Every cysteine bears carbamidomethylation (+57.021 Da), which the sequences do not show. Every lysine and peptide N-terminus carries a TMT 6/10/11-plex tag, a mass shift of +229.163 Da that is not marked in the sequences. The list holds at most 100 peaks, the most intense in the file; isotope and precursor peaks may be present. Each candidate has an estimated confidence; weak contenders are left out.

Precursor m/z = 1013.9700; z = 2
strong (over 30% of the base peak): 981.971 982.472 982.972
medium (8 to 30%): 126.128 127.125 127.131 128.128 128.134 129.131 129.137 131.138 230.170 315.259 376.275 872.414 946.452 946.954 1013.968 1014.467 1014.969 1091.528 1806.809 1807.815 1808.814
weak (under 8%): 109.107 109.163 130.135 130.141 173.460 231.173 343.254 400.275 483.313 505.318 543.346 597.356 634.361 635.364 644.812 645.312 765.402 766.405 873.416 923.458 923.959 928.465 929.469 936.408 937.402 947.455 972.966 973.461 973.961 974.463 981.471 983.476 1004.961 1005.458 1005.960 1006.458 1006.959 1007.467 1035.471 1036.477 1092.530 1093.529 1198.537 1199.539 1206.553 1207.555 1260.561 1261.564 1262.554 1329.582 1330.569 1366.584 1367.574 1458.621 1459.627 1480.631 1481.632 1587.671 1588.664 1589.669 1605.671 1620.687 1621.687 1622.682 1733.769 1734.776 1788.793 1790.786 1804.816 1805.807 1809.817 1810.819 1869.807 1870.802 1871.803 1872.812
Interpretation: IGM[+15.9949]NCDYYMEEK (prob. 0.99)
Theoretical neutral mass: 2025.9252 Da
Share of listed intensity explained: 81%
Bonds covered: 11 of 11
From protein: T-complex protein 11 homolog (TCP11, Q8WWU5)
Position in protein: 62-73
Taxon: Homo sapiens
Labelled peaks: reporter 126.128; reporter 127.125; reporter 127.131; reporter 128.128; reporter 128.134; reporter 129.131; reporter 129.137; reporter 130.135; reporter 130.141; reporter 131.138; intact tag 230.170; intact tag iso1 231.173; a(1) 315.259; b(1) 343.254; y(1) 376.275; b(2) 400.275; b(3)-CH4SO 483.313; y(2) 505.318; b(4)-CH4SO 597.356; y(3) 634.361; y(3) iso1 635.364; y(4) 765.402; y(4) iso1 766.405; b(6)-CH4SO 872.414; b(6)-CH4SO iso1 873.416; y(5) 928.465; y(5) iso1 929.469; b(6) 936.408; p-CH4SO²⁺ 981.971; p-CH4SO²⁺ iso1 982.472; p-CH4SO²⁺ iso2 982.972; p-CH4SO²⁺ iso3 983.476; p-H2O²⁺ 1004.961; p-NH3²⁺ 1005.458; p-NH3²⁺ iso1 1005.960; p-NH3²⁺ iso2 1006.458; p-NH3²⁺ iso3 1006.959; p²⁺ 1013.968; p²⁺ iso1 1014.467; p²⁺ iso2 1014.969; b(7)-CH4SO 1035.471; b(7)-CH4SO iso1 1036.477; y(6) 1091.528; y(6) iso1 1092.530; y(6) iso2 1093.529; b(8)-CH4SO 1198.537; b(8)-CH4SO iso1 1199.539; y(7) 1206.553; y(7) iso1 1207.555; b(9)-CH4SO 1329.582; y(8) 1366.584; b(10)-CH4SO 1458.621; b(10)-CH4SO iso1 1459.627; y(9) 1480.631; y(9) iso1 1481.632; b(11)-CH4SO 1587.671; b(11)-CH4SO iso1 1588.664; b(11)-CH4SO iso2 1589.669; y(11)-CH4SO 1620.687; y(11)-CH4SO iso1 1621.687; y(11)-CH4SO iso2 1622.682

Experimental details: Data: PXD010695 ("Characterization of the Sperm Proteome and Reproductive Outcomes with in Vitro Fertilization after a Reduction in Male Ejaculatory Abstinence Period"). Taxonomy: Homo sapiens. Sample details: material: sperm from semen; clinical group: normal. Proteins were digested with trypsin. Which instrument and fragmentation? Orbitrap Fusion and HCD.